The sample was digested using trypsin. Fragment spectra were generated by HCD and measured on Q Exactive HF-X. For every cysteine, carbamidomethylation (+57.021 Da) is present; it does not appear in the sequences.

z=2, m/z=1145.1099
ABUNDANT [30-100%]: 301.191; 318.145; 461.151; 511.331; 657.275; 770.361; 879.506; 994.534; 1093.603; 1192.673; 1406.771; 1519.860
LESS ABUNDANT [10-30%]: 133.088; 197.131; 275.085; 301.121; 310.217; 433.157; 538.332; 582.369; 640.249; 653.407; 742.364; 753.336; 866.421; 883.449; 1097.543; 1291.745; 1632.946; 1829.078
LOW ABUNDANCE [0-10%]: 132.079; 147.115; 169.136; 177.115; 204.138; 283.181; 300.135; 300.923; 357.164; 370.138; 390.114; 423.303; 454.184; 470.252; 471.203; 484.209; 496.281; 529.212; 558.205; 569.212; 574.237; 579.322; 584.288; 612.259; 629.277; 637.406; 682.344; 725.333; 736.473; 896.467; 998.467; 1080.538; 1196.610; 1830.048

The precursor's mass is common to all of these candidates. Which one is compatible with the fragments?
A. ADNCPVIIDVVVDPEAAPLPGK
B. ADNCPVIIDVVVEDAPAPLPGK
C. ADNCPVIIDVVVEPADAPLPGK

Chosen: A (ADNCPVIIDVVVDPEAAPLPGK). Matched b and y ions: 23 for A, 21 for B and 21 for C.

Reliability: very high, 99%
Ions assigned: [(147.115, "y1"), (204.138, "y2"), (301.191, "y3"), (511.331, "y5"), (582.369, "y6"), (653.407, "y7"), (879.506, "y9"), (994.534, "y10"), (1093.603, "y11"), (1192.673, "y12"), (1291.745, "y13"), (1406.771, "y14"), (1519.860, "y15"), (1632.946, "y16"), (1829.078, "y18"), (301.121, "b3"), (461.151, "b4"), (558.205, "b5"), (657.275, "b6"), (770.361, "b7"), (883.449, "b8"), (998.467, "b9"), (1097.543, "b10"), (1196.610, "b11"), (283.181, "y3-H2O"), (640.249, "b6-NH3"), (753.336, "b7-NH3"), (866.421, "b8-NH3"), (433.157, "a4"), (629.277, "a6"), (742.364, "a7"), (169.136, "PV-CO internal"), (197.131, "PV internal"), (275.085, "NC internal"), (310.217, "PVI internal"), (357.164, "CPV internal"), (390.114, "DNC internal"), (423.303, "PVII internal"), (470.252, "CPVI internal"), (538.332, "PVIID internal"), (579.322, "PEAAPL internal")]